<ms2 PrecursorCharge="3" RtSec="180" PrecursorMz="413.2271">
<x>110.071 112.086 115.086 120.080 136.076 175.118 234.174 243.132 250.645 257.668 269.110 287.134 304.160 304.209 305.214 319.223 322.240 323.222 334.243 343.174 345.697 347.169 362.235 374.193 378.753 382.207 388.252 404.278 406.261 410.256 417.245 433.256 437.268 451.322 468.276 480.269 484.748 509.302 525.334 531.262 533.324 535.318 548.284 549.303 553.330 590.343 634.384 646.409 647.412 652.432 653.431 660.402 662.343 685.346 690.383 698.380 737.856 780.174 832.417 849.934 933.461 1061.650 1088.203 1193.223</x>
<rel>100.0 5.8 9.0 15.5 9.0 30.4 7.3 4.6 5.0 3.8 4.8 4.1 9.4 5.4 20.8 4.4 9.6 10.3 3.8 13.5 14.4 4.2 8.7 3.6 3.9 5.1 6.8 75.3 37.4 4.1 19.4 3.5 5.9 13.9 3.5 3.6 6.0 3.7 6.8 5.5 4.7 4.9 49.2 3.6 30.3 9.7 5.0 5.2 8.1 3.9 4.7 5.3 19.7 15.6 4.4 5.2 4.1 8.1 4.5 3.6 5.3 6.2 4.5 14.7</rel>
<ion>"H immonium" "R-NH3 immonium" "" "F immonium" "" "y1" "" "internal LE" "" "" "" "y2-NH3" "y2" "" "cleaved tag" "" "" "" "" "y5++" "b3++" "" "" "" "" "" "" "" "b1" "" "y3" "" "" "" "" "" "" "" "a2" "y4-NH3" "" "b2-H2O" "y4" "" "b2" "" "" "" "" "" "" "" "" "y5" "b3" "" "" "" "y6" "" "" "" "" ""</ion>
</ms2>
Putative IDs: {"[TMTpro]-TFHMLER": "confident, 99%"}
PTMs: a TMTpro tag on the N-terminus | Molecular formula: C49[13C]7H89N13[15N]2O14S | Theoretical neutral mass: 1236.6610 Da | Matched intensity: 53% | Protein's organism: Homo sapiens | Precursor neutral mass: 1236.659 Da

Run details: Sample: Homo sapiens. The sample: run type: fraction series; material: spinal cord tissue; extract: high-pH reversed-phase peptide fraction; fraction: 87. Digest: trypsin. Precursors were fragmented using HCD; instrument: Orbitrap Astral.